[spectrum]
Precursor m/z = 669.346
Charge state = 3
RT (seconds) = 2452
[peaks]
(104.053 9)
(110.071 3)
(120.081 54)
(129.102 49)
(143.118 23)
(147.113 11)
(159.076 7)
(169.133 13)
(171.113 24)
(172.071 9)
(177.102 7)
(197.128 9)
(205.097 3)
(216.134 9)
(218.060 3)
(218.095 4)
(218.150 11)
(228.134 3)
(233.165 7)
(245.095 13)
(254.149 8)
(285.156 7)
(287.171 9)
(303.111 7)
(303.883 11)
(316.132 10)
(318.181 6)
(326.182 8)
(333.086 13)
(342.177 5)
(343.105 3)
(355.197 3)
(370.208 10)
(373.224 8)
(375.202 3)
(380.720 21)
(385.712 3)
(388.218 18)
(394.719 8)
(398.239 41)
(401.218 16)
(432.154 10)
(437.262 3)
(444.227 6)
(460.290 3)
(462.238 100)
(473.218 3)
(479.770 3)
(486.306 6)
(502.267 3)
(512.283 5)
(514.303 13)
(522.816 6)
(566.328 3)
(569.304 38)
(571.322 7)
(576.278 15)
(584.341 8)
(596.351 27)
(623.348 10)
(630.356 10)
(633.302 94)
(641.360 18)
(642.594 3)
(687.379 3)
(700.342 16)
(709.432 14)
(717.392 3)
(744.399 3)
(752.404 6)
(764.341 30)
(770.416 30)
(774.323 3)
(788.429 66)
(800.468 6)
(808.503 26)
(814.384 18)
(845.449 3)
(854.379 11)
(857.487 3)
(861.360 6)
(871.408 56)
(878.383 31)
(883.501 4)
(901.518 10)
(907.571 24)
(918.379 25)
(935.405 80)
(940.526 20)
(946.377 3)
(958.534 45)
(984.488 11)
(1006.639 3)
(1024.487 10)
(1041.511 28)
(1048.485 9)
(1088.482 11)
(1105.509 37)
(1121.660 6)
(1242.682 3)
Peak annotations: 104.053 = imm(M) | 120.081 = imm(F) | 129.102 = y1-H2O+ | 143.118 = int(IG-CO) | 147.113 = y1+ | 159.076 = b2+ | 169.133 = int(PV-CO) | 171.113 = int(IG) | 172.071 = int(GN) | 177.102 = int(GF-CO) | 197.128 = int(PV) | 205.097 = int(GF) | 216.134 = int(SK) | 218.150 = y2+ | 228.134 = int(GLG) | 245.095 = int(PM(+15.99)) | 254.149 = int(PVG) | 285.156 = int(LGN) | 287.171 = b3+ | 303.111 = int(GNM) | 316.132 = int(PM(+15.99)A) | 318.181 = int(GFI) | 342.177 = int(GLGN) | 355.197 = int(TPVG) | 370.208 = b4-H2O+ | 375.202 = int(GFIG) | 385.712 = b8-H2O++ | 388.218 = b4+ | 394.719 = b8++ | 398.239 = y4-CH4SO+ | 401.218 = int(PVGF) | 444.227 = y4-H2O+ | 462.238 = y4+ | 479.770 = b10++ | 512.283 = y5-CH4SO+ | 514.303 = int(PVGFI) | 566.328 = b6-H2O+ | 569.304 = y6-CH4SO+ | 571.322 = int(PVGFIG) | 576.278 = y5+ | 584.341 = b6+ | 623.348 = b7-H2O+ | 633.302 = y6+ | 641.360 = b7+ | 700.342 = y7-CH4SO+ | 764.341 = y7+ | 770.416 = b8-H2O+ | 788.429 = b8+ | 814.384 = y8-CH4SO+ | 861.360 = y8-NH3+ | 871.408 = y9-CH4SO+ | 878.383 = y8+ | 883.501 = b9-H2O+ | 901.518 = b9+ | 918.379 = y9-NH3+ | 935.405 = y9+ | 940.526 = b10-H2O+ | 958.534 = b10+ | 984.488 = y10-CH4SO+ | 1041.511 = y11-CH4SO+ | 1048.485 = y10+ | 1088.482 = y11-NH3+ | 1105.509 = y11+ | 1242.682 = b13+
Proposed sequence: ASKTPVGFIGLGNMGNPM(+15.99)AK
Conf.: 0.95
Modified residues: oxidation on M18
Chemical formula: C87H144N24O26S2
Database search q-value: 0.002
Source protein: 3-hydroxyisobutyrate dehydrogenase, mitochondrial (HIBADH, P31937)
Neutral mass: 2005.016 Da

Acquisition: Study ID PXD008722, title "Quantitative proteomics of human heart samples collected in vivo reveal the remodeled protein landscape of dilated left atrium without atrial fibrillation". Biological source: Homo sapiens. Experimental condition: material: right atrium biopsy; clinical group: mitral valve regurgitation; fraction: 6. Proteolysis was carried out with trypsin. Instrument = Q Exactive; fragmentation = HCD.